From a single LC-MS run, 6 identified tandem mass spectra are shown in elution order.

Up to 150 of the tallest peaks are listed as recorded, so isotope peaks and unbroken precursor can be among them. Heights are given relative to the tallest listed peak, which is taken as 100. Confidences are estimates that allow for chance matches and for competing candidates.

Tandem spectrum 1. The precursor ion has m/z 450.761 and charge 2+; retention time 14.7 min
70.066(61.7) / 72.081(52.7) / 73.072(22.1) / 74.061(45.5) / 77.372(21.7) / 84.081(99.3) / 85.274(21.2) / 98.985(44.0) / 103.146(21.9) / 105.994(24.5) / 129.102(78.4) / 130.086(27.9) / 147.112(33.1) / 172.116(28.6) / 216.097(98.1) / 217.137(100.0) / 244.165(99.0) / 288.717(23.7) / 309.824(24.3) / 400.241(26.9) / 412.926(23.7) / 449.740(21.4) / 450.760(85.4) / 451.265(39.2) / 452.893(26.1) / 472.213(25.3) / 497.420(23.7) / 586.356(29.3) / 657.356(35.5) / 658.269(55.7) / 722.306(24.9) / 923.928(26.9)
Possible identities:
1. TNVKDVPK (0.99)
Elemental formula: C39H69N11O13
Calculated mass: 899.5076 Da
Explained intensity: 59%
Protein match: Alanine--tRNA ligase (alaS, A0ABN3ZBS1)
Taxon: Bacillus atrophaeus
Fragment matches: 70.066 immonium P, 72.081 immonium V, 74.061 a1, 84.081 immonium K-NH3, 129.102 y1-H2O, 130.086 y1-NH3, 147.112 y1, 216.097 b2, 244.165 y2, 400.241 y7++, 450.760 prec++, 451.265 prec++ 13C, 586.356 y5, 657.356 b6

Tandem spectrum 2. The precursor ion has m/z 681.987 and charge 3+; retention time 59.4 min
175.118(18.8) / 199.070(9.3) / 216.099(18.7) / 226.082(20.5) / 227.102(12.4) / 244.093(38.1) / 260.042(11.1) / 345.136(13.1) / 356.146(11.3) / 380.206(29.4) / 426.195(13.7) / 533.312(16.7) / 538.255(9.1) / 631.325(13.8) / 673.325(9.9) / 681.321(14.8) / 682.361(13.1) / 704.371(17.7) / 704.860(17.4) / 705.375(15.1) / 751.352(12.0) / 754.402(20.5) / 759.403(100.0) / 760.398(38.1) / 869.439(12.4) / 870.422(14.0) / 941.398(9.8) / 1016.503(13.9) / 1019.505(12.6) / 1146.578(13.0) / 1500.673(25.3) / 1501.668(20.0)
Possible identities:
1. NETAKPEEEEQPEWSLK (0.90)
Elemental formula: C88H134N22O34
Calculated mass: 2042.9433 Da
Explained intensity: 52%
Protein match: Ca(2+)/H(+) antiporter (BATR1942_01570, A0ABM5LTV8)
Taxon: Bacillus atrophaeus
Fragment matches: 216.099 a2, 226.082 b2-H2O, 227.102 internal PE, 244.093 b2, 345.136 b3, 356.146 internal PEE, 380.206 y6++, 533.312 y4, 759.403 y6, 1016.503 y8, 1500.673 y12, 1501.668 y12 13C

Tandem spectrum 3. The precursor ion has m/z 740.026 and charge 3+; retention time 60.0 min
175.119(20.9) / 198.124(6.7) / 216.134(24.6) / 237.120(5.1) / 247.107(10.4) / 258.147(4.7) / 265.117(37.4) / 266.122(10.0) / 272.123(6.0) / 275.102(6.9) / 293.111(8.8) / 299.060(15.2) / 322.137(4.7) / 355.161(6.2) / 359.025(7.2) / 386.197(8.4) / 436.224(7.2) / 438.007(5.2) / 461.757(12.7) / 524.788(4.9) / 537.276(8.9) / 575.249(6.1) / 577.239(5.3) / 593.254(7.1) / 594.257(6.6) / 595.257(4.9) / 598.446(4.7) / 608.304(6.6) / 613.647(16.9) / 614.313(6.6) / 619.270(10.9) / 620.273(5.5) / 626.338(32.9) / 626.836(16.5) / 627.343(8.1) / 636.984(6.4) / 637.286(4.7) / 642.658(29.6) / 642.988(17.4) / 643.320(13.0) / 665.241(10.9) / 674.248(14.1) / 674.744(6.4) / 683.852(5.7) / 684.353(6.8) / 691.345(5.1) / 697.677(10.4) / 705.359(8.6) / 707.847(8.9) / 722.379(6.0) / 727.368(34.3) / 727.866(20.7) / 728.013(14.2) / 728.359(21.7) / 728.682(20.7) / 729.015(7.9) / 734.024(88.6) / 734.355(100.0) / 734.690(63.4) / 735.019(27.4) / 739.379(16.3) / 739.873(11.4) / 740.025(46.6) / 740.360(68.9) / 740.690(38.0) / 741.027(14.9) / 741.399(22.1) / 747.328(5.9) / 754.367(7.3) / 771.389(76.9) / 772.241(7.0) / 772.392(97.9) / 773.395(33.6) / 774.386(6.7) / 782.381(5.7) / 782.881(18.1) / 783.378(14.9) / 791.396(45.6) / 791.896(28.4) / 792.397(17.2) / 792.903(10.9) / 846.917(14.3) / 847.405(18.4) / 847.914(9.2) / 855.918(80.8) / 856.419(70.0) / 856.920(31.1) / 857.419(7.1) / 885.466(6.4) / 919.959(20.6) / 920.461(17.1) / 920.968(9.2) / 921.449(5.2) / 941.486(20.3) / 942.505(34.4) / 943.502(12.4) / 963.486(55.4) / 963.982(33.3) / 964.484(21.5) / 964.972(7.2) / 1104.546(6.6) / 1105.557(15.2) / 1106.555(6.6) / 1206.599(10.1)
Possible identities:
1. EYSKEQSDISETVEVYRR (0.99)
Elemental formula: C94H148N26O36
Calculated mass: 2217.0550 Da
Explained intensity: 66%
Protein match: Peptide chain release factor 1 (prfA, A0ABM5M258)
Taxon: Bacillus atrophaeus
Fragment matches: 175.119 y1, 198.124 internal SK-H2O, 216.134 internal SK, 258.147 internal KE, 265.117 a2, 266.122 a2 13C, 275.102 b2-H2O, 293.111 b2, 461.757 y7++, 613.647 y15+++, 619.270 b5-H2O, 620.273 b5-H2O 13C, 626.338 y10++, 626.836 y10++ 13C, 627.343 y10++ 13C2, 637.286 b5, 642.658 y16+++, 642.988 y16+++ 13C, 643.320 y16+++ 13C2, 683.852 y11++, 684.353 y11++ 13C, 727.368 y12++, 727.866 y12++ 13C, 734.024 prec-H2O+++, 734.355 prec-H2O+++ 13C, 734.690 prec-H2O+++ 13C2, 735.019 prec-H2O+++ 13C3, 740.025 prec+++, 740.360 prec+++ 13C, 740.690 prec+++ 13C2, 741.027 prec+++ 13C3, 747.328 b6-H2O, 782.881 y13-NH3++, 783.378 y13-NH3++ 13C, 791.396 y13++, 791.896 y13++ 13C, 792.397 y13++ 13C2, 792.903 y13++ 13C3, 846.917 y14-H2O++, 847.405 y14-NH3++, 847.914 y14-NH3++ 13C, 855.918 y14++, 856.419 y14++ 13C, 856.920 y14++ 13C2, 857.419 y14++ 13C3, 919.959 y15++, 920.461 y15++ 13C, 920.968 y15++ 13C2, 963.486 y16++, 963.982 y16++ 13C, 964.484 y16++ 13C2
Likely also present: AAETYGIPHTFNR, charge 2, m/z 738.87; its peaks: 272.123 b3, 537.276 y4, 593.254 b6, 771.389 y6

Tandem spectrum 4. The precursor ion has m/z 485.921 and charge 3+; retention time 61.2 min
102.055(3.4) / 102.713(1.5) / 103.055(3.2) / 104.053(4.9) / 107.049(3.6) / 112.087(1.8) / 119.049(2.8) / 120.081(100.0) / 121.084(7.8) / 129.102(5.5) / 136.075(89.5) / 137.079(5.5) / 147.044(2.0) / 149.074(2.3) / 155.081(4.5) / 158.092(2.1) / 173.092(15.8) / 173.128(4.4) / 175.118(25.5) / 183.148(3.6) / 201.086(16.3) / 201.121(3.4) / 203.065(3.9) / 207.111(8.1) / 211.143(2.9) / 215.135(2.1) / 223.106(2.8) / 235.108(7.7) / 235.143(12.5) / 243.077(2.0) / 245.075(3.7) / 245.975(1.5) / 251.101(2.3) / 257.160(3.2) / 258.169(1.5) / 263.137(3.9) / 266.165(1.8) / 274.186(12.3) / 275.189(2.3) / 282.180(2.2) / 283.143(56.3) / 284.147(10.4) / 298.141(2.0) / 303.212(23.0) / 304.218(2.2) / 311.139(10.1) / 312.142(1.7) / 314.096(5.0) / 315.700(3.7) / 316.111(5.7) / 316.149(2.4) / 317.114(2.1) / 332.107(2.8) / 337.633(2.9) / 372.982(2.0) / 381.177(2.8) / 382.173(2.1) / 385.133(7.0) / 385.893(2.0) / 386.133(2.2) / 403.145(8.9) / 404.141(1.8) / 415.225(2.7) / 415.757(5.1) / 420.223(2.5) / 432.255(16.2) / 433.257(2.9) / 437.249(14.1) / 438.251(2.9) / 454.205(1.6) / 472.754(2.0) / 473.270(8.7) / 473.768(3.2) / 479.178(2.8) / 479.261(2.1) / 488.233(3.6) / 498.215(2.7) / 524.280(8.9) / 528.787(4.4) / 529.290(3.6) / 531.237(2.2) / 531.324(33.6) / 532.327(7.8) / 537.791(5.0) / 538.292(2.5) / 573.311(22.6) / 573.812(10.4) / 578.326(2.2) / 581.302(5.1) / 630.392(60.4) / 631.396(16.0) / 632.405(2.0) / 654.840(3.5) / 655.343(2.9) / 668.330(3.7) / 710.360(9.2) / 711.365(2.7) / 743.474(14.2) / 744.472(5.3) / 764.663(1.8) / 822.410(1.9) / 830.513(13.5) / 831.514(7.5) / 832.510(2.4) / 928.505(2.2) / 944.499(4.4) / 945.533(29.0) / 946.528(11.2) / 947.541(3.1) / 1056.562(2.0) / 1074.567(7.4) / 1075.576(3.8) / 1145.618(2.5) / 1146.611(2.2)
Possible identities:
1. FYAEDSIVVEKR (0.99)
Elemental formula: C66H102N16O21
Calculated mass: 1454.7405 Da
Explained intensity: 79%
Protein match: YuaB (BATR1942_13355, A0ABM5M073)
Taxon: Bacillus atrophaeus
Fragment matches: 102.055 immonium E, 112.087 immonium R-NH3, 120.081 immonium F, 121.084 immonium F 13C, 136.075 immonium Y, 137.079 immonium Y 13C, 158.092 y1-NH3, 173.092 internal AE-CO, 173.128 internal SI-CO, 175.118 y1, 201.086 internal AE, 201.121 internal SI, 203.065 internal DS, 207.111 internal YA-CO, 235.108 internal YA, 245.075 internal ED, 257.160 y4-H2O++, 266.165 y4++, 283.143 a2, 284.147 a2 13C, 298.141 internal DSI-H2O, 303.212 y2, 304.218 y2 13C, 311.139 b2, 312.142 b2 13C, 314.096 internal EDS-H2O, 315.700 y5++, 316.111 internal AED, 316.149 internal DSI, 317.114 internal AED 13C, 332.107 internal EDS, 382.173 b3, 403.145 internal AEDS, 415.225 y3-NH3, 415.757 y7++, 432.255 y3, 433.257 y3 13C, 473.270 y8++, 473.768 y8++ 13C, 479.178 internal YAED, 528.787 y9-H2O++, 529.290 y9-H2O++ 13C, 531.324 y4, 532.327 y4 13C, 537.791 y9++, 538.292 y9++ 13C, 573.311 y10++, 573.812 y10++ 13C, 630.392 y5, 631.396 y5 13C, 632.405 y5 13C2, 654.840 y11++, 655.343 y11++ 13C, 743.474 y6, 744.472 y6 13C, 830.513 y7, 831.514 y7 13C, 832.510 y7 13C2, 928.505 y8-NH3, 945.533 y8, 1056.562 y9-H2O, 1074.567 y9, 1075.576 y9 13C, 1145.618 y10

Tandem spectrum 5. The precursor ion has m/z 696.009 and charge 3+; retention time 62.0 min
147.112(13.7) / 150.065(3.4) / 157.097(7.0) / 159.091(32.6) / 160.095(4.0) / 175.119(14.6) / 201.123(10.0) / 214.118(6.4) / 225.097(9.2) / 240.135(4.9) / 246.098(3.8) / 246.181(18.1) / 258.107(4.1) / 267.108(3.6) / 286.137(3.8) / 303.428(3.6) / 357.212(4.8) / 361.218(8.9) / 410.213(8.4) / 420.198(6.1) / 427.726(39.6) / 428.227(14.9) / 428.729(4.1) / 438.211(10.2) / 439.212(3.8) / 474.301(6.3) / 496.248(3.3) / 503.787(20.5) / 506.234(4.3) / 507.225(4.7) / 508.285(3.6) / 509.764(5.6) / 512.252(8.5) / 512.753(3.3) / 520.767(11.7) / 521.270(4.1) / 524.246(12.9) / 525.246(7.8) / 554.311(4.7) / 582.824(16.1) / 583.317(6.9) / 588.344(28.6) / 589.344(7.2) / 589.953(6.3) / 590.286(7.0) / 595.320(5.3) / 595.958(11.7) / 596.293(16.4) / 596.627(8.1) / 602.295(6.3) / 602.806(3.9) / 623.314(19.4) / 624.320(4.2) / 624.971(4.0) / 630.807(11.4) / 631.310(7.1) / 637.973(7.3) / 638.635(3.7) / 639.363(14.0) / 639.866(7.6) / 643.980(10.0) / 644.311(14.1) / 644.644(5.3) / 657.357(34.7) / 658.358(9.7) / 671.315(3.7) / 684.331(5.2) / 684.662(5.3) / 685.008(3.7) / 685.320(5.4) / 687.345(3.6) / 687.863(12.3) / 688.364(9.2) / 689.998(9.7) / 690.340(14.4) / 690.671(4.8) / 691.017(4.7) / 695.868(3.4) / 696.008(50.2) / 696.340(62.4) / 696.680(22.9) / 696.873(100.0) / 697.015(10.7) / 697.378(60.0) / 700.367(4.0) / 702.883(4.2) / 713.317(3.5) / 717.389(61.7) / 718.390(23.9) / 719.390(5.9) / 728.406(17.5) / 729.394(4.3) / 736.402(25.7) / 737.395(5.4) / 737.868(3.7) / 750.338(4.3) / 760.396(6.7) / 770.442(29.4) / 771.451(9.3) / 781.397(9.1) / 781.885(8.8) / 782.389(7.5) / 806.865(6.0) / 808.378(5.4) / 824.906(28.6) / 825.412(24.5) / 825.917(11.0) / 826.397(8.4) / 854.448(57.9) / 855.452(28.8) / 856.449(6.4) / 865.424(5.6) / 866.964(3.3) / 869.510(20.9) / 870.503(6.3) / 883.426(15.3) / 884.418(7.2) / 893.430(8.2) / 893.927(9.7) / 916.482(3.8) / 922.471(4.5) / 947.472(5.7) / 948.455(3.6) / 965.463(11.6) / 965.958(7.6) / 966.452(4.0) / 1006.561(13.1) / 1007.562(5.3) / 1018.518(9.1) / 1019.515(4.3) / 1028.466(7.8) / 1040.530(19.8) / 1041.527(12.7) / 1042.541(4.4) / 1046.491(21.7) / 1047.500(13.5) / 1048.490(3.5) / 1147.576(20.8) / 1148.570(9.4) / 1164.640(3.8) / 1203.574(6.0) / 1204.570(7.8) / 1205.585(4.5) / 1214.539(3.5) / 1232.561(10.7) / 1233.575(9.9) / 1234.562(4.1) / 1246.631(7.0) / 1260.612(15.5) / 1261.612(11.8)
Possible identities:
1. GVGSHSSTIGYWHENISVR (0.99)
Elemental formula: C91H136N28O29
Calculated mass: 2085.0028 Da
Explained intensity: 56%
Protein match: Uncharacterized protein (BATR1942_03655, A0ABM5LV06)
Taxon: Bacillus atrophaeus
Fragment matches: 157.097 b2, 159.091 immonium W, 160.095 immonium W 13C, 175.119 y1, 201.123 internal IS, 214.118 b3, 225.097 internal SH, 267.108 internal HE, 361.218 y3, 410.213 a5, 420.198 b5-H2O, 427.726 y7++, 428.227 y7++ 13C, 428.729 y7++ 13C2, 438.211 b5, 439.212 b5 13C, 474.301 y4, 507.225 b6-H2O, 512.252 y8-NH3++, 512.753 y8-NH3++ 13C, 520.767 y8++, 521.270 y8++ 13C, 588.344 y5, 589.344 y5 13C, 602.295 y9++, 624.971 y16+++, 630.807 y10++, 631.310 y10++ 13C, 643.980 y17+++, 644.311 y17+++ 13C, 644.644 y17+++ 13C2, 685.320 b13++, 687.345 y11++, 689.998 prec-H2O+++, 690.340 prec-NH3+++, 690.671 prec-NH3+++ 13C, 696.008 prec+++, 696.340 prec+++ 13C, 696.680 prec+++ 13C2, 697.015 prec+++ 13C3, 700.367 y6-NH3, 713.317 b8, 717.389 y6, 718.390 y6 13C, 719.390 y6 13C2, 737.868 y12++, 781.397 y13++, 806.865 b15++, 824.906 y14++, 825.412 y14++ 13C, 825.917 y14++ 13C2, 826.397 b9, 854.448 y7, 855.452 y7 13C, 856.449 y7 13C2, 865.424 b10-H2O, 883.426 b10, 884.418 y15-H2O++, 893.430 y15++, 893.927 y15++ 13C, 965.463 y17++, 965.958 y17++ 13C, 966.452 y17++ 13C2, 1028.466 b11-H2O, 1040.530 y8, 1041.527 y8 13C, 1046.491 b11, 1047.500 b11 13C, 1203.574 y9, 1204.570 a12, 1232.561 b12, 1233.575 b12 13C, 1260.612 y10, 1261.612 y10 13C

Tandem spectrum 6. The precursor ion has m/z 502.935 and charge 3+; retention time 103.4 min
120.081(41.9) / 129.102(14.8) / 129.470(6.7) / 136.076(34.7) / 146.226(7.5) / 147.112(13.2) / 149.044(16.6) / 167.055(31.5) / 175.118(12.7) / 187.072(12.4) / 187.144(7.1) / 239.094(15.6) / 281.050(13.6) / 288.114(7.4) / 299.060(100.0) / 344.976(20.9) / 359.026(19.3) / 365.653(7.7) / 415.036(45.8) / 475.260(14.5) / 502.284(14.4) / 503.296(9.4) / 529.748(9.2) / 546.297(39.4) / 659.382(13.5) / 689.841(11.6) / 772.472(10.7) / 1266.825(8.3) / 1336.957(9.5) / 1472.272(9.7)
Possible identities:
1. DAVQSAYLLAQATR (0.90)
Elemental formula: C65H107N19O22
Calculated mass: 1505.7838 Da
Explained intensity: 24%
Protein match: Protein-glutamine gamma-glutamyltransferase (tgl, A0ABN3ZEE8)
Taxon: Bacillus atrophaeus
Fragment matches: 136.076 immonium Y, 175.118 y1, 187.072 b2, 475.260 y4, 546.297 y5, 659.382 y6, 772.472 y7

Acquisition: Taxonomy: Bacillus atrophaeus ATCC 9372. Shotgun proteomics was used to catalogue the proteome of Bacillus atrophaeus spores, a biological indicator used to test decontamination procedures. Four spore protein samples were analysed. Recorded for this sample: strain: ATCC 9372; material: spores; extract: SDS-PAGE single band, trypsin digest. Digest: trypsin. Note that the instrument was Q Exactive HF.